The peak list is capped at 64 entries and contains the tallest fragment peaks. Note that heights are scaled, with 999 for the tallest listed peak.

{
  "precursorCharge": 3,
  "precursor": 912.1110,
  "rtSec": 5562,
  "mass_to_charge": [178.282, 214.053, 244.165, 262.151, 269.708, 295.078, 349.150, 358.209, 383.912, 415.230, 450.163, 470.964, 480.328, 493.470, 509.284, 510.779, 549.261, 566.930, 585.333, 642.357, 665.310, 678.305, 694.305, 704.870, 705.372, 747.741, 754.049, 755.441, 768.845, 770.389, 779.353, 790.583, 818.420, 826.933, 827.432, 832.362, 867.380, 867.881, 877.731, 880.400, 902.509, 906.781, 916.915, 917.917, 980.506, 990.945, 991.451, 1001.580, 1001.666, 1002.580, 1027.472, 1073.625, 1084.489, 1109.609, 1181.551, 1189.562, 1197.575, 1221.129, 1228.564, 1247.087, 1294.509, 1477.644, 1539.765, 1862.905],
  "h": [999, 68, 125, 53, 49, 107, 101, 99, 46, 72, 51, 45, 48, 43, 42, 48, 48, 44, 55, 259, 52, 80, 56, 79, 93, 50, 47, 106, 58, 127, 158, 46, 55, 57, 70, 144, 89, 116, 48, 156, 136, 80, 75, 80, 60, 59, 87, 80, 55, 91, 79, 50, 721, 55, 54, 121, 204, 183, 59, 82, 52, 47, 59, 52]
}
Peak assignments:
244.165 y2
358.209 y3
415.230 y4
585.333 y6
642.357 y7
755.441 y8
902.509 y9
1001.580 y10
295.078 b2
867.380 b15²⁺
916.915 b16²⁺
867.881 b15²⁺ 13C
1002.580 y10 13C
Likeliest peptide: M(+15.99)M(+15.99)PEDGIHTLTQFEAVFLGAVGNPK (90%)
Modified residues: oxidation on M1 and oxidation on M2
Formula: C121H188N30O38S2
Theoretical neutral mass: 2733.3142 Da
Protein match: Probable tartrate dehydrogenase/decarboxylase (ycsA, P42958)
Location: 58-82
Measured neutral mass: 2733.311 Da

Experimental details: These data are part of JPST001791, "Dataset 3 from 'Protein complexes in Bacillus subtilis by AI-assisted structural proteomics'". Species: Bacillus subtilis subsp. subtilis str. 168. Sample conditions: strain: 168; material: cells, soluble proteome; treatment: in-cell crosslinking with DSSO; extract: crosslinked peptides enriched by cation exchange and size exclusion chromatography. The proteins underwent trypsin digestion. MS instrument: Orbitrap Fusion Lumos.